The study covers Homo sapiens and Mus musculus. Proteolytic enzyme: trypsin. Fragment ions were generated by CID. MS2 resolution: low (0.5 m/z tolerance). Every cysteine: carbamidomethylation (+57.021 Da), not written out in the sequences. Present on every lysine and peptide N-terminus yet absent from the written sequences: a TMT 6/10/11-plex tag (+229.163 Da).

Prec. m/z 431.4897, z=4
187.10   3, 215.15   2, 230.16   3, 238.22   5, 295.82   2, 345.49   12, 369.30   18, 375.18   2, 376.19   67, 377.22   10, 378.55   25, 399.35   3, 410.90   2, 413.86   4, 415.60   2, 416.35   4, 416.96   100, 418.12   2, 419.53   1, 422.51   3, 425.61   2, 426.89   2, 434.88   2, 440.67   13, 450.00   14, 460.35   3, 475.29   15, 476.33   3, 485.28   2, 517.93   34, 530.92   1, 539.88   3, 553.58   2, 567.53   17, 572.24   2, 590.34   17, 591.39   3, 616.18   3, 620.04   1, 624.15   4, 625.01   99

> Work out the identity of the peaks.
376.19: y1 +K; 475.29: y2 +V; 238.22: y2^2; 590.34: y3 +D; 539.88: y7^2; 460.35: b6^2; 517.93: b7^2 +D; 567.53: b8^2 +V; 378.55: b8^3; 625.01: b9^2 +D; 416.96: b9^3; 450.00: b10^3 +V; 572.24: y3-H2O; 345.49: y4^2 or b7^3; 377.22: y1 isotope; 476.33: y2 isotope; 591.39: y3 isotope

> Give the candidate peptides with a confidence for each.
  ALACHHDVDVK (prob. 99%)